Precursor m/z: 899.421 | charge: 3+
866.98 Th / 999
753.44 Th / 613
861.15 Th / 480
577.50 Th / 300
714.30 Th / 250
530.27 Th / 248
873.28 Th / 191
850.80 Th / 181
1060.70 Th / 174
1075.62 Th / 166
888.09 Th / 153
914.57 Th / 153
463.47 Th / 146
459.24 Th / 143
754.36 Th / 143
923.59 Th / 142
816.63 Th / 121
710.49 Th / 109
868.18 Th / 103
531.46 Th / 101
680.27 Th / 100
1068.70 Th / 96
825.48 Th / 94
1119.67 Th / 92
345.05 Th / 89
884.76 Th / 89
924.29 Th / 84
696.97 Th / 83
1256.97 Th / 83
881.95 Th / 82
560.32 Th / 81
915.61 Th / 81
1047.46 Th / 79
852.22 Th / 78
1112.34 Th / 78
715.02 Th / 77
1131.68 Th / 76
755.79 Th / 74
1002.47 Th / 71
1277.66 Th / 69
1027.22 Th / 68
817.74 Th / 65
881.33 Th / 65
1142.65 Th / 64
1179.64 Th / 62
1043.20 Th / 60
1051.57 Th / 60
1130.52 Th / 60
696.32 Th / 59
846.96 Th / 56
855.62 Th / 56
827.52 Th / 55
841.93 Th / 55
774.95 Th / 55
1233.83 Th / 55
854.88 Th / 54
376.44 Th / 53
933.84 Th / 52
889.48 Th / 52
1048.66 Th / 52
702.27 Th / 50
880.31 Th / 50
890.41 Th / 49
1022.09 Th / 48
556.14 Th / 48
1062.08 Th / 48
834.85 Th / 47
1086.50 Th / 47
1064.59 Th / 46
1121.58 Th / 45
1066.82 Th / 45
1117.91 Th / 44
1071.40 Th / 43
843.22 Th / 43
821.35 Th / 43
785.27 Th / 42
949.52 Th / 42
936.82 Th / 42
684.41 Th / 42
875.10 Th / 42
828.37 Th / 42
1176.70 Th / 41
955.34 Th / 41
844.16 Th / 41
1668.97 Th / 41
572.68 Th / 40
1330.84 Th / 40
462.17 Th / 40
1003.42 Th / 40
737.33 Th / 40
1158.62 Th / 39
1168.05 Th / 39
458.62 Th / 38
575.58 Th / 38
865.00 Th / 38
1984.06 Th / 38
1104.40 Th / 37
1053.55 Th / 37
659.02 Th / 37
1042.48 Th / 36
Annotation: 376.44 [y1 +K[TMT6plex]], 463.47 [y2 +S], 577.50 [y3 +N], 714.30 [y4 +H], 827.52 [y5 +I], 914.57 [y6 +S], 1142.65 [y8 +NN], 710.49 [y10 2+ +YN], 774.95 [y11 2+ +E], 825.48 [y12 2+ +T], 875.10 [y13 2+ +V], 923.59 [y14 2+ +P], 1119.67 [y17 2+ +PQS[Phospho]], 1176.70 [y18 2+ +N], 345.05 [b1 +[TMT6plex]-D], 459.24 [b2 +N], 684.41 [b4 +PQ], 1047.46 [b7 +S[Phospho]PV], 1277.66 [b9 +TE], 834.85 [b12 2+ +YNN], 1060.70 [b16 2+], 560.32 [y3-NH3], 816.63 [y12-H2O 2+], 1022.09 [y16-H3PO4 2+], 753.44 [b5-H3PO4], 949.52 [b7-H3PO4], 1130.52 [b8-H2O], 1179.64 [b9-H3PO4], 1068.70 [b17-H3PO4 2+], 1112.34 [b18-H3PO4 2+], 866.98 [prec-H3PO4 3+], 754.36 [b5-H3PO4 isotope], 915.61 [y6 isotope]
Top candidate: [TMT6plex]-DNPQS[Phospho]PVTEYNNNSIHNSK[TMT6plex] [very likely, 90%]
Calculated mass: 2695.2645 Da | Protein: Protein tudor (tud, P25823) | Protein positions: 222-240 | Organism: Drosophila melanogaster | Precursor neutral mass: 2695.241 Da | Residues the ladder does not order: P3-Q4, Y10-N11

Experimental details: Sample: Drosophila melanogaster. Experimental condition: material: mature oocytes and activated unfertilized eggs (mixed in TMT set); extract: global proteome (high-pH reversed-phase fractions combined); mixed conditions: control and calcineurin-perturbed germline, oocyte and activated egg. Digestion protease: trypsin. Measurements were performed with Orbitrap Fusion as the instrument. Fragments were measured at unit resolution, so match them within 0.5 m/z.